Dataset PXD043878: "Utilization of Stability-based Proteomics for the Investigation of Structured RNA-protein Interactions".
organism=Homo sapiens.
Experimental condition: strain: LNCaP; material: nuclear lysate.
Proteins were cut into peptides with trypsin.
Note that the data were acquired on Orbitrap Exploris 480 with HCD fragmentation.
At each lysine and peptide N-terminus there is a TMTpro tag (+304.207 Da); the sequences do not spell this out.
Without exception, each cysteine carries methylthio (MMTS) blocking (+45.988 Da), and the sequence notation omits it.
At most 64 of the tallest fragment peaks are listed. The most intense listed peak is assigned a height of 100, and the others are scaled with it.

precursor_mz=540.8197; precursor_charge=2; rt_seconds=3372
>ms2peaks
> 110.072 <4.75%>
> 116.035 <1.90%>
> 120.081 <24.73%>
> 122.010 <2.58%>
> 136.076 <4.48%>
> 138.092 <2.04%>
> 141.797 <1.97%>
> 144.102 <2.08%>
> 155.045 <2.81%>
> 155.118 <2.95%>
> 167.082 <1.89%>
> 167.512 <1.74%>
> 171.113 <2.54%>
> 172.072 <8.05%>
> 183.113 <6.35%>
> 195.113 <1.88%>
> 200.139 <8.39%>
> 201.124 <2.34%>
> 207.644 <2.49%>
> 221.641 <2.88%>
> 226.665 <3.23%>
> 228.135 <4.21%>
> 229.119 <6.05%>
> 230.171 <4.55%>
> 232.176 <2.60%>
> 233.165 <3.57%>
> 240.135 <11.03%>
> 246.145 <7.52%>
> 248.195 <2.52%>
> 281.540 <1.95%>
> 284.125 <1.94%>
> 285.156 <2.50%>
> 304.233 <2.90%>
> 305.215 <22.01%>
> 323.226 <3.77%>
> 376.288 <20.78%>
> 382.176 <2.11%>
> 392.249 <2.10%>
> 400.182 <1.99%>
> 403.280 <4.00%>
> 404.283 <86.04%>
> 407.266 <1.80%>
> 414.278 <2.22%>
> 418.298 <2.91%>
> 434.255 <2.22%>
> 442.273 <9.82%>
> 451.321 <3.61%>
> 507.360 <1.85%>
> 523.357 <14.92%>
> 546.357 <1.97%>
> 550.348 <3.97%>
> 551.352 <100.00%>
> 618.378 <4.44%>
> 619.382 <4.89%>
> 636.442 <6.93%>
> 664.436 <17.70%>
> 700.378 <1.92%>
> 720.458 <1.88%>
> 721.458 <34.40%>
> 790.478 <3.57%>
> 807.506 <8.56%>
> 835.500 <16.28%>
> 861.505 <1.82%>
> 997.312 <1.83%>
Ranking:
#1 VFIGNLN, probability 0.90
Modifications: only the fixed ones
Formula: C44[13C]7H82N10[15N]2O13
Theoretical neutral mass: 1079.6300 Da
Precursor mass error: -4.8 ppm
Matched intensity: 72%
Backbone bonds with an ion: 5 of 6
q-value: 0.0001
Specificity: one end was not made by the enzyme
Ions assigned: {"116.035": "y1-NH3", "120.081": "F immonium", "171.113": "IG internal", "172.072": "GN internal", "228.135": "y2-H2O", "229.119": "y2-NH3", "246.145": "y2", "285.156": "IGN internal", "305.215": "whole tag", "376.288": "a1", "400.182": "y4-NH3", "404.283": "b1", "523.357": "a2", "551.352": "b2", "636.442": "a3", "664.436": "b3", "721.458": "b4", "807.506": "a5", "835.500": "b5"}